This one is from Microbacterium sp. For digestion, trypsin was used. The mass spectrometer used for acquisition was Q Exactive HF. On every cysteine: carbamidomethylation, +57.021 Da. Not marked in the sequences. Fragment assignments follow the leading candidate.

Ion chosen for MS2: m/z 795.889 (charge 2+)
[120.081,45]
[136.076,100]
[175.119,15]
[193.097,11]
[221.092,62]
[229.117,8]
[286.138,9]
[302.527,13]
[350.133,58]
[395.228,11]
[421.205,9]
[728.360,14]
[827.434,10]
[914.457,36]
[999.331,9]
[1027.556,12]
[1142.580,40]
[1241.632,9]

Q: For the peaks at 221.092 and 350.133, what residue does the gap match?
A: It works out to 129.041, which fits glutamate (E) (residue mass 129.043).

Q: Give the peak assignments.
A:
- 395.228: y3 +FTK
- 728.360: y6 +FDA
- 827.434: y7 +V
- 914.457: y8 +S
- 1027.556: y9 +L
- 1142.580: y10 +D
- 1241.632: y11 +V
- 221.092: b2 +YG
- 350.133: b3 +E
- 193.097: a2
- 229.117: int EV
- 286.138: int GEV
- 120.081: imm(F)
- 136.076: imm(Y)

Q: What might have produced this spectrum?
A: YGEVDLSVFDAFTK - confident

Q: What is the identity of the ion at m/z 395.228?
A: mz=395.228; ion=y3; description=the last 3 residues (FTK), charge 1+